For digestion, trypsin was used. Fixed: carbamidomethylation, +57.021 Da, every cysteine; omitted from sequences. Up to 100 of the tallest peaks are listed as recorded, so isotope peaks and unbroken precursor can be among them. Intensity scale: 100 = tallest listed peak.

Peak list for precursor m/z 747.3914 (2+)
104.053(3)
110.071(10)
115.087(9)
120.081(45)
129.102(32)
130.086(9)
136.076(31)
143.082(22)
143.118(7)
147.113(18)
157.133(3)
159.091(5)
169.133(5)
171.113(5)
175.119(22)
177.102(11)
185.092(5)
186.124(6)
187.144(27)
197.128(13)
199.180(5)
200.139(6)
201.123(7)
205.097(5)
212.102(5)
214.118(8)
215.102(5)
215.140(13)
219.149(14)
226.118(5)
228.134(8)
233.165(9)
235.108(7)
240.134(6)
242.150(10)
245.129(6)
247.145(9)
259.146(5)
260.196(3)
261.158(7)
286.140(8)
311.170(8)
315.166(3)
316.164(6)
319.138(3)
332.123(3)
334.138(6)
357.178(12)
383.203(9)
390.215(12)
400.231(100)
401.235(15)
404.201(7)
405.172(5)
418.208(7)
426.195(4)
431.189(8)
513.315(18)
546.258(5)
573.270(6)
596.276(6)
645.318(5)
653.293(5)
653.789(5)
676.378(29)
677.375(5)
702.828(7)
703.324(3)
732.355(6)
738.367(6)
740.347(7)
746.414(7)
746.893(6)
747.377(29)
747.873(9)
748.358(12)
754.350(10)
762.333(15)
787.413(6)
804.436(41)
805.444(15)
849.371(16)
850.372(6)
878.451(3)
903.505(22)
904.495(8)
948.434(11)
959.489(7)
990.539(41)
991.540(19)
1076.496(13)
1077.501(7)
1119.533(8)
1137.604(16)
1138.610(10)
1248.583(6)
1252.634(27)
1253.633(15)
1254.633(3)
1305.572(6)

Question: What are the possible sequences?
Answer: AAVDFSVQYIPQR
Confidence: 99%
Alternatives: none in contention

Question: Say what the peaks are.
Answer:
115.087: a2+
120.081: imm. F
136.076: imm. Y
143.082: b2+
143.118: int. AV-CO
171.113: int. AV
175.119: y1+
200.139: int. VQ-CO
215.102: int. VD
226.118: int. PQ
228.134: int. VQ
235.108: int. FS
242.150: b3+
286.140: int. AVD
315.166: int. SVQ
357.178: b4+
383.203: y3-NH3+
400.231: y3+
401.235: y3+ 13C
513.315: y4+
573.270: b6-H2O+
676.378: y5+
677.375: y5+ 13C
787.413: y6-NH3+
804.436: y6+
805.444: y6+ 13C
903.505: y7+
990.539: y8+
991.540: y8+ 13C
1137.604: y9+
1138.610: y9+ 13C
1252.634: y10+
1253.633: y10+ 13C
1254.633: y10+ 13C2

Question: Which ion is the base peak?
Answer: Peak at m/z 400.231, assigned y3+: the last 3 residues (PQR), charge 1+.